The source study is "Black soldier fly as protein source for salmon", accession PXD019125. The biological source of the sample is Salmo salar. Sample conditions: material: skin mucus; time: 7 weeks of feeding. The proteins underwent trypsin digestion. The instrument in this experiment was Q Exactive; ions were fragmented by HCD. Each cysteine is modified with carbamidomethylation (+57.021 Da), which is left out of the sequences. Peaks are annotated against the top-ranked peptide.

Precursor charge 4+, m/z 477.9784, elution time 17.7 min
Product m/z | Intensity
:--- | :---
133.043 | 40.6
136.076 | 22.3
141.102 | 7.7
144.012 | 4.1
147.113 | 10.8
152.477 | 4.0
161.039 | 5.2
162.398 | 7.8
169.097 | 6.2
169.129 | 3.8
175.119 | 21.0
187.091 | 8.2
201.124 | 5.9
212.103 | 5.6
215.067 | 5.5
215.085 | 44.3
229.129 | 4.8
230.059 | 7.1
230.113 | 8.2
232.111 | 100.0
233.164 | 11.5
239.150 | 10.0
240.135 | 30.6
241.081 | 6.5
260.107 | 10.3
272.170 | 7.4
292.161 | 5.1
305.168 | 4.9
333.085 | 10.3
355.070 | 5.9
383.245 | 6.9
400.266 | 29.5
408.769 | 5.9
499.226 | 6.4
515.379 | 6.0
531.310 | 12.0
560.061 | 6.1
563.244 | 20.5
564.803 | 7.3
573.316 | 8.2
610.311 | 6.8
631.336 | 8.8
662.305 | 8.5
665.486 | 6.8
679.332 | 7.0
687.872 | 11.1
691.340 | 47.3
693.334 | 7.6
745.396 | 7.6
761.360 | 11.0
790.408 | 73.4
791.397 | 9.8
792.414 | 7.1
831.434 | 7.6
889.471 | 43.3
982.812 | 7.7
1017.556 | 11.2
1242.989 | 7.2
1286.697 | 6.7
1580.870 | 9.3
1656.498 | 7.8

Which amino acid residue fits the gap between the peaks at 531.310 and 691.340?
They sit 160.030 apart, and that matches cysteine (C) with carbamidomethylation (residue mass 160.031).

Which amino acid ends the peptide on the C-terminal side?
Lysine, K.

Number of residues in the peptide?
The peptide has 16 residues.

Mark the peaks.
232.111 -> a2+ | 790.408 -> y6+ | 691.340 -> y5+ | 889.471 -> y7+ | 133.043 -> a1+ | 400.266 -> y3+ | 531.310 -> y4+ | 687.872 -> y12++ | 147.113 -> y1+ | 333.085 -> int(CDG) | 260.107 -> b2+ | 230.113 -> int(TQ) | 573.316 -> y9++ | 564.803 -> y9-NH3++ | 383.245 -> y3-NH3+ | 212.103 -> int(TQ-H2O)

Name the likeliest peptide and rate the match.
CVCDGATQKVVCMPRK
Probability: 99%
Lower-ranked matches: none

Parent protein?
LOW QUALITY PROTEIN: IgGFc-binding protein (LOC106595311, A0ABM3ECM6), residues 5465 to 5480.

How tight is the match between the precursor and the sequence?
Compared with the calculated m/z (477.9782), the error amounts to +0.4 ppm.

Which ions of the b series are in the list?
b2.

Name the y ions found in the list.
y1, y3, y4, y5, y6, y7, y9 and y12.